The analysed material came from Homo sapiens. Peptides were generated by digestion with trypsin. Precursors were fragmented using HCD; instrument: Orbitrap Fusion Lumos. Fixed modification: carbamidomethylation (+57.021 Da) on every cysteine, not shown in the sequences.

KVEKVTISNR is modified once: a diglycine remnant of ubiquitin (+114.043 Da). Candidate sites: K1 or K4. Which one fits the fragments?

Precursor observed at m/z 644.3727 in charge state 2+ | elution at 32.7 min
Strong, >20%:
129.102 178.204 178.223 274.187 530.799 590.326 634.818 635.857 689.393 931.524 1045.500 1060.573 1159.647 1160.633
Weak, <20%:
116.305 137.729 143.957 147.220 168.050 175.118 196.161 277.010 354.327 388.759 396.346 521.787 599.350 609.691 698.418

Localization to K4 is in line with y(7) at 931.524, y(8) at 1060.573 and y(9) at 1159.647; localization to K1 is not. The modification is on K4: KVEK(+114.04)VTISNR.

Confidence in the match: near certain
Annotated peaks:
- y(1), 175.118
- y(5), 590.326
- y(6), 689.393
- y(7), 931.524
- y(8), 1060.573
- y(8) 2+, 530.799
- y(9), 1159.647
- b(4), 599.350
- b(5), 698.418
- y(8)-H2O 2+, 521.787
- precursor-NH3 2+, 635.857